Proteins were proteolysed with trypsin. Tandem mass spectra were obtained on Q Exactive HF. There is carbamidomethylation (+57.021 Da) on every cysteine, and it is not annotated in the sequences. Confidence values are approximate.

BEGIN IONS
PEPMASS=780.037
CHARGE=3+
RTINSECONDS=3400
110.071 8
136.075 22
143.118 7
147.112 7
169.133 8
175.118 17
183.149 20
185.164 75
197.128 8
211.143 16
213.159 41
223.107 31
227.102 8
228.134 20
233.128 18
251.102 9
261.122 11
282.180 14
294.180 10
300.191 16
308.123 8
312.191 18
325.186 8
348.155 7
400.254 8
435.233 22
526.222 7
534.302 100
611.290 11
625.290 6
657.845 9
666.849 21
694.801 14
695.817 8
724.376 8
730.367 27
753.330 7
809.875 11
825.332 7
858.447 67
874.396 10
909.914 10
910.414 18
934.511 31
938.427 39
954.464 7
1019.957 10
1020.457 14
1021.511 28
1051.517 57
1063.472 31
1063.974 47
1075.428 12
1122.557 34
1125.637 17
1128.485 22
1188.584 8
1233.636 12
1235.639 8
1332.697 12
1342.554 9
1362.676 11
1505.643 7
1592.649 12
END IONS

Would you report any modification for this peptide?
None.

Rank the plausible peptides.
VLSYGAELDSDHPGFTDPVYR
ID confidence: secure, 99%

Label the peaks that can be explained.
* 110.071 = imm(H)
* 136.075 = imm(Y)
* 169.133 = int. PV-CO
* 175.118 = y1
* 185.164 = a2
* 197.128 = int. PV
* 213.159 = b2
* 223.107 = int. SY-CO
* 251.102 = int. SY
* 282.180 = b3-H2O
* 300.191 = b3
* 308.123 = int. SYG
* 534.302 = y4
* 695.817 = y12^2
* 753.330 = y13^2
* 809.875 = y14^2
* 874.396 = y15^2
* 909.914 = y16^2
* 910.414 = y16^2 isotope
* 938.427 = y17^2
* 954.464 = y8
* 1019.957 = y18^2
* 1020.457 = y18^2 isotope
* 1051.517 = y9
* 1063.472 = y19^2
* 1063.974 = y19^2 isotope
* 1188.584 = y10
Further peaks fit a co-eluting peptide: LNPLTYPQGLNMAK (2+), giving y1 147.112, b2 228.134, b3 325.186, y8 858.447, y9 1021.511, y10 1122.557, y11 1235.639, y12 1332.697